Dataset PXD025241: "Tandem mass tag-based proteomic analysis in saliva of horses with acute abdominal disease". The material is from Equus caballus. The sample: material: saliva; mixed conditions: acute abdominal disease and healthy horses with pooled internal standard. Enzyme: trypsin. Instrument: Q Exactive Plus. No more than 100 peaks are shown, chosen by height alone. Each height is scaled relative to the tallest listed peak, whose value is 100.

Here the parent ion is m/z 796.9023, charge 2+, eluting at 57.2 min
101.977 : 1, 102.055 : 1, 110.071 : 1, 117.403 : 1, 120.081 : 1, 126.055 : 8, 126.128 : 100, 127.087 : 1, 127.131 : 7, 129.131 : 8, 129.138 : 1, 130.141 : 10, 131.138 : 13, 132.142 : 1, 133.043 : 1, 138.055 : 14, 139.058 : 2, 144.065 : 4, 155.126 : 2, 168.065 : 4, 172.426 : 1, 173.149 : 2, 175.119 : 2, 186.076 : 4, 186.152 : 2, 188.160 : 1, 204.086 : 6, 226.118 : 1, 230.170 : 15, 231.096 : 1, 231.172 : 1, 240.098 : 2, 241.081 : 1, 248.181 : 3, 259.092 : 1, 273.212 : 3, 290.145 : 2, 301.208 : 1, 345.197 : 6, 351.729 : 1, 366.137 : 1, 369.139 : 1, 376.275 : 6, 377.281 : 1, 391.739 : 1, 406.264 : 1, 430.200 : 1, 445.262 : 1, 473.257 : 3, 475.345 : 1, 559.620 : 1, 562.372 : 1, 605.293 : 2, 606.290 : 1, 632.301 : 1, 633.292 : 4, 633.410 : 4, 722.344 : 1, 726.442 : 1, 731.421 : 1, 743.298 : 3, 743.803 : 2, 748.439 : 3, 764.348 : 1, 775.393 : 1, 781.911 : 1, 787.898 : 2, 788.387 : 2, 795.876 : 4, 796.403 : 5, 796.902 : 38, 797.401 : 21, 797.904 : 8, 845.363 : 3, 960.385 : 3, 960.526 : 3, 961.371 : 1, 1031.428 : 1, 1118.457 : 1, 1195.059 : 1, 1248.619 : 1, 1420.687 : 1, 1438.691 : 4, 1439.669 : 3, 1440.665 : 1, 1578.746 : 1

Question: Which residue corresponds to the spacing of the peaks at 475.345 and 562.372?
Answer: Taking the difference yields 87.027, in agreement with serine (S), residue mass 87.032.

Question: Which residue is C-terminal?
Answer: That is lysine (K).

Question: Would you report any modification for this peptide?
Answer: Yes, it bears a TMT 6/10/11-plex tag on the N-terminus, carbamidomethylation on C3 and a TMT 6/10/11-plex tag on K10.

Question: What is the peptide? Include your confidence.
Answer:
#1 [TMT6plex]-DQC[Carbamidomethyl]PDDASVK[TMT6plex] (very high, 99%)

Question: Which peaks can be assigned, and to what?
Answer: 376.28: y1, 475.35: y2, 562.37: y3, 633.41: y4, 748.44: y5, 960.53: y7, 1248.62: y9, 345.20: b1, 473.26: b2, 633.29: b3, 845.36: b5, 960.39: b6, 1031.43: b7, 1118.46: b8, 731.42: y5-NH3, 445.26: a2, 605.29: a3, 787.90: prec-H2O^2, 788.39: prec-NH3^2, 796.90: prec^2, 133.04: immonium C(cam), 230.17: intact tag, 126.13: reporter, 127.13: reporter, 129.13: reporter, 129.14: reporter, 130.14: reporter, 131.14: reporter, 132.14: reporter M+1, 231.17: intact tag M+1, 377.28: y1 M+1, 797.40: prec^2 M+1, 797.90: prec^2 M+2